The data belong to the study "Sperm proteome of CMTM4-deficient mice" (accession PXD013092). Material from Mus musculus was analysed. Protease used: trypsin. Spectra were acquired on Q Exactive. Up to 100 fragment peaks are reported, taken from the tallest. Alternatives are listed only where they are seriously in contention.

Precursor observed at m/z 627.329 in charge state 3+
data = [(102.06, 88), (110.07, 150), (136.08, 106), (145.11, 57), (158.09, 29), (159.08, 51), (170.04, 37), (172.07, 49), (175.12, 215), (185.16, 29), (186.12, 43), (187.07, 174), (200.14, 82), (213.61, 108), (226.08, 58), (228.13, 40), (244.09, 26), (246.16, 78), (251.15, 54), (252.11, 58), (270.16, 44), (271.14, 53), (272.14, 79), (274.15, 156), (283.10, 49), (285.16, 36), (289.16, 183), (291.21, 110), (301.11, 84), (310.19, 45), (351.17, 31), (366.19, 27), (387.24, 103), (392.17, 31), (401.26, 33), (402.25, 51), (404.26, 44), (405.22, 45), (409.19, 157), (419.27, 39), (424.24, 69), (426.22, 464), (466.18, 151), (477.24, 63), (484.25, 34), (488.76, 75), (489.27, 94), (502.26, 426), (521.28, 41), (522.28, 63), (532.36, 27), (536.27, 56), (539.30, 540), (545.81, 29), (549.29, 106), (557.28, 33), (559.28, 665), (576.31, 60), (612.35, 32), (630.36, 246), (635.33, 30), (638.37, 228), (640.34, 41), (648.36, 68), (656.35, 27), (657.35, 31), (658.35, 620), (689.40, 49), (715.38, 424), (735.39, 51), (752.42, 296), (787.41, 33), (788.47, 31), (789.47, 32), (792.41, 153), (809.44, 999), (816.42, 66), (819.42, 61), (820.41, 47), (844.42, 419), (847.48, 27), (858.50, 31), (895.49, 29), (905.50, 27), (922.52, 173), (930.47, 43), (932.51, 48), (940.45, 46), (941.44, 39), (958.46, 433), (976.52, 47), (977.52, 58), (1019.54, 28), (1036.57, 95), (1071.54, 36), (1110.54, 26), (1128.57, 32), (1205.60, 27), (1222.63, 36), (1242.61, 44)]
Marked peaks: 175.12: y1 +R; 289.16: y2 +N; 426.22: y3 +H; 213.61: y3++; 539.30: y4 +I; 270.16: y4++; 638.37: y5 +V; 752.42: y6 +N; 809.44: y7 +G; 405.22: y7++; 922.52: y8 +L; 1036.57: y9 +N; 1222.63: y11 +GE; 274.15: b1 +[+144.1021]-E; 387.24: b2 +L; 502.26: b3 +D; 559.28: b4 +G; 658.35: b5 +V; 715.38: b6 +G; 844.42: b7 +E; 958.46: b8 +N; 1071.54: b9 +L; 1128.57: b10 +G; 1242.61: b11 +N; 158.09: y1-NH3; 272.14: y2-NH3; 409.19: y3-NH3; 522.28: y4-NH3; 735.39: y6-NH3; 792.41: y7-NH3; 905.50: y8-NH3; 1019.54: y9-NH3; 1205.60: y11-NH3; 484.25: b3-H2O; 640.34: b5-H2O; 940.45: b8-H2O; 941.44: b8-NH3; 787.41: b14-H2O++; 246.16: a1; 630.36: a5; 816.42: a7; 930.47: a8; 159.08: int. GE-CO; 172.07: int. GN; 187.07: int. GE; 200.14: int. NL-CO; 226.08: int. EN-H2O; 228.13: int. NL; 244.09: int. EN; 251.15: int. IH; 252.11: int. HN; 271.14: int. GNV; 283.10: int. GEN-H2O; 285.16: int. NLG; 301.11: int. GEN; 102.06: E immonium; 110.07: H immonium; 145.11: whole tag
Match: [+144.1021]-ELDGVGENLGNVIHNR
Chance of being right: 0.99
Mods: an iTRAQ 4-plex tag on the N-terminus | Formula: C76[13C]3H130N25[15N]O27 | Share of listed intensity explained: 81% | Bond coverage: 15 of 15 | Source protein: Prominin-2 (Prom2, Q3UUY6) | Protein positions: 225-240 | Species: Mus musculus